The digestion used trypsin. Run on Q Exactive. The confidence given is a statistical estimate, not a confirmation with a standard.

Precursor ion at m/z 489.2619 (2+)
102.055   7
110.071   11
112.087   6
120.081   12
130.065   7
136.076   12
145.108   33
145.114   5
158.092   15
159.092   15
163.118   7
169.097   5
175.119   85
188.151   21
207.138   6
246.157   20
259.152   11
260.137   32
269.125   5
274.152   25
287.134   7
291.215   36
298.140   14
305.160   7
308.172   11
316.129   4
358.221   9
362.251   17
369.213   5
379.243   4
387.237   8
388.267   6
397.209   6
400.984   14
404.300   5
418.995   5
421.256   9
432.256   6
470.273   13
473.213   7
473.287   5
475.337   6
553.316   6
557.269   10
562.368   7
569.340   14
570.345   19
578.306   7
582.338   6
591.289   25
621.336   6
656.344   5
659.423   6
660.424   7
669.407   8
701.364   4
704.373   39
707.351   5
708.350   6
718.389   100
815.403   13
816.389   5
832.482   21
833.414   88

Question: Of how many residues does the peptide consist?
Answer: Residues: 7.

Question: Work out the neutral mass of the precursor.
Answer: Evaluating 2 × (m/z − 1.00728) gives 976.509 Da.

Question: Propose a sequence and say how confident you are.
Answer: [+144.1021]-DPAEVFR
Estimated probability: 0.99
Competing matches: none

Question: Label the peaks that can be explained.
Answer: 102.055 E immonium; 112.087 R-17 immonium; 120.081 F immonium; 145.108 cleaved tag; 158.092 y1-17; 175.119 y1; 260.137 b1; 298.140 int(PAE); 305.160 y2-17; 397.209 int(PAEV); 421.256 y3; 557.269 b4; 621.336 y5; 656.344 b5; 701.364 y6-17; 718.389 y6

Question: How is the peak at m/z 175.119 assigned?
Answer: The peak at m/z 175.119 comes from y1, that is, the last residue (R), charge 1+.

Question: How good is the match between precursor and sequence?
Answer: The theoretical m/z is 489.2623, which gives an error of -0.7 ppm.

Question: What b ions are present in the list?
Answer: b1, b4 and b5.

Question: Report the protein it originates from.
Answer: DnaJ homolog subfamily B member 3 (Dnajb3, O35723), residues 96 to 102.